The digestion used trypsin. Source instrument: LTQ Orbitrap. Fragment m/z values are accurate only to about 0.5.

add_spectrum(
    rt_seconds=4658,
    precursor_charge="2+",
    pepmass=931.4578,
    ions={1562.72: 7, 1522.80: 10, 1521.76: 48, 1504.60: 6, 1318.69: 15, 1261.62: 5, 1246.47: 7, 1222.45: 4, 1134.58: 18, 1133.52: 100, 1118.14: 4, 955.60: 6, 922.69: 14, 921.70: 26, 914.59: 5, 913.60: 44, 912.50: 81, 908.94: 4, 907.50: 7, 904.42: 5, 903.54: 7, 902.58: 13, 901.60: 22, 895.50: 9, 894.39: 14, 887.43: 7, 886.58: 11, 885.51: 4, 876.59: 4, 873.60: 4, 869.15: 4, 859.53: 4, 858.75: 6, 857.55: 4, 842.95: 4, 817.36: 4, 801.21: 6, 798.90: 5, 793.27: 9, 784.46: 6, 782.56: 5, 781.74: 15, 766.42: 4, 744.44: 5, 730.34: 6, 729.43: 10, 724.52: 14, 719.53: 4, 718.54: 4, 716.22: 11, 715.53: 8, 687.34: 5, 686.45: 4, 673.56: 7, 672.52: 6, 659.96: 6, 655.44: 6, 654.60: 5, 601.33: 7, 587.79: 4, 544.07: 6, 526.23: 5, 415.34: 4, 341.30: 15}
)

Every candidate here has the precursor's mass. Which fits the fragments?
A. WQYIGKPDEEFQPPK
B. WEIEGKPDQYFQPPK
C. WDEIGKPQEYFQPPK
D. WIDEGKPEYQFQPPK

D fits best. Compare the matched b and y ions: 6 for A, 6 for B, 13 for C and 19 for D.

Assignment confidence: confident
Assigned peaks:
y3	341.30
b3	415.34
b4-H2O	526.23
b4	544.07
b5	601.33
y11²⁺	659.96
y12-H2O²⁺	715.53
y12²⁺	724.52
b6	729.43
b6 13C	730.34
y6	744.44
y13²⁺	781.74
y7	907.50
b8	955.60
y9	1133.52
y9 13C	1134.58
b10	1246.47
y10	1261.62
y11	1318.69
b12-NH3	1504.60
b12	1521.76
b12 13C	1522.80
y13	1562.72